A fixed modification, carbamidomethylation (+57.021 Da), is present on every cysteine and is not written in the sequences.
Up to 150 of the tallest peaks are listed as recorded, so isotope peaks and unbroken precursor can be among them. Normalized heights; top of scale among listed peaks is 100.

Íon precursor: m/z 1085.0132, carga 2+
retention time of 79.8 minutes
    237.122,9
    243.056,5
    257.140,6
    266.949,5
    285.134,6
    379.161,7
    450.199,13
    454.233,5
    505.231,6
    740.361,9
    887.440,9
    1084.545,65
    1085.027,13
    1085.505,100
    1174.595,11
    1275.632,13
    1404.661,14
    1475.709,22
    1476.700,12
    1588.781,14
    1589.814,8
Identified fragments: y6 740.361, y7 +F 887.440, y10 +STV 1174.595, y11 +T 1275.632, y12 +E 1404.661, y13 +A 1475.709, y14 +L 1588.781, b3 +TYN 379.161, b4 +A 450.199, a2 237.122, int. FH-CO 257.140, int. FH 285.134, y13 iso1 1476.700
Proposed sequence: TYNAMLAETSTVFHQNDVK
Conf.: 99%
Formula: C94H145N25O32S
Theoretical neutral mass: 2168.0208 Da
Error: -4.1 ppm
Share of listed intensity explained: 41%
Observed mass: 2168.012 Da
Order not shown by the fragments: T1-N3, S10-V12, H14-K19

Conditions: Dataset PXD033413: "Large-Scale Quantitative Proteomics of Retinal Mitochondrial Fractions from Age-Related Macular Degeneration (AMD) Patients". Organism of origin: Homo sapiens. The sample: material: retinal pigment epithelium, organelle-enriched fraction; clinical group: early AMD (Minnesota Grading System stage 2). Digestion of the proteins employed trypsin. Mass spectrometer used: Orbitrap Fusion Lumos.